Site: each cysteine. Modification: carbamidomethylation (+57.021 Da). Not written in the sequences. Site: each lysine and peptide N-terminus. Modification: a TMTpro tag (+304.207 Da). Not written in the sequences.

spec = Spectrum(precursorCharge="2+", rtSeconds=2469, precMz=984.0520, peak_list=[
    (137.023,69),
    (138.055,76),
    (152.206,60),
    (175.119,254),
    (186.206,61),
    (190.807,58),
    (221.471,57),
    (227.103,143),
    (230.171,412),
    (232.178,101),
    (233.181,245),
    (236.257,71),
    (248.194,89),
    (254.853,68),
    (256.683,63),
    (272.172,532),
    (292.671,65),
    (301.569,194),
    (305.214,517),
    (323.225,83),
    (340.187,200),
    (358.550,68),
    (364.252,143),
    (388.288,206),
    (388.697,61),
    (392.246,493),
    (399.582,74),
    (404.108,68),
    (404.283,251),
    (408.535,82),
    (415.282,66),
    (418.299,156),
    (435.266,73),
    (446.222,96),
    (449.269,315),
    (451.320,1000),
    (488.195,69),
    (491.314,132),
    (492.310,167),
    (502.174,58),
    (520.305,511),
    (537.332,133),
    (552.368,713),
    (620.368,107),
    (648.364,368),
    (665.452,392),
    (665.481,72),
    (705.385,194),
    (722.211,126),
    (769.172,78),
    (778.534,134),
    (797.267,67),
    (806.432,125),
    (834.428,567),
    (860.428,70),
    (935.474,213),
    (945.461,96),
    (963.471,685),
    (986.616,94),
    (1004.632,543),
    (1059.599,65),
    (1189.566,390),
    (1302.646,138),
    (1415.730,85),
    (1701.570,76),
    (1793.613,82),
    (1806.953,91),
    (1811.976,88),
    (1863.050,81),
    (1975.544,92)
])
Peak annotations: y1 +K at 451.320 | y2 +T at 552.368 | y3 +L at 665.452 | y4 +L at 778.534 | y6 +PE at 1004.632 | b1 +S at 392.246 | b2 +G at 449.269 | b3 +A at 520.305 | b4 +Q at 648.364 | b5 +G at 705.385 | b6 +E at 834.428 | b7 +E at 963.471 | b9 +PE at 1189.566 | b10 +L at 1302.646 | b11 +L at 1415.730 | y6-H2O at 986.616 | b7-H2O at 945.461 | a1 at 364.252 | a3 at 492.310 | a4 at 620.368 | a6 at 806.432 | a7 at 935.474 | internal EP at 227.103 | internal PEL at 340.187 | intact tag at 305.214
Candidate: SGAQGEEPELLTK
How sure: very strong
Not ruled out: none found
Chemical formula: C73[13C]14H145N17[15N]4O29 | Theoretical neutral mass: 1966.0868 Da | Mass error: +1.3 ppm | Matched intensity: 62% | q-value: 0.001 | Protein's organism: Rattus norvegicus | Measured neutral mass: 1966.089 Da | Stretches of unproven order: P8-E9

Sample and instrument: Source organism: Rattus norvegicus. The sample: material: whole brain. The digesting enzyme was trypsin. Setup: Orbitrap Fusion, HCD.